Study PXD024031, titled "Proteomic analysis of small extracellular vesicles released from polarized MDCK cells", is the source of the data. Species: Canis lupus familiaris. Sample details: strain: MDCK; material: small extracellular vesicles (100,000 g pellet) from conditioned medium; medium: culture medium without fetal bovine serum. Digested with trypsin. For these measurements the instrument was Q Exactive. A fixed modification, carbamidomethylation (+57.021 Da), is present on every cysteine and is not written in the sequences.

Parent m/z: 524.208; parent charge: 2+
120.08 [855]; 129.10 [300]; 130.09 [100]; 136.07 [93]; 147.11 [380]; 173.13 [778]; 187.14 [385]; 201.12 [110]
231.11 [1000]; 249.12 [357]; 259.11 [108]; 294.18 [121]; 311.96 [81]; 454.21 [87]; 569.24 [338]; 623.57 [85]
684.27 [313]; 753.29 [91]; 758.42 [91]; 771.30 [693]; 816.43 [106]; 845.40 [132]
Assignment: EFSDDCFK (prob. 0.99)
Modified residues: only the fixed ones | Calculated mass: 1046.4015 Da
Peak labels: imm F = 120.08; y6 = 771.30; y1 = 147.11; a2 = 249.12; y4 = 569.24; y5 = 684.27; y1-18 = 129.10; y2 = 294.18; b2-18 = 259.11; y1-17 = 130.09; y6-18 = 753.29; y3 = 454.21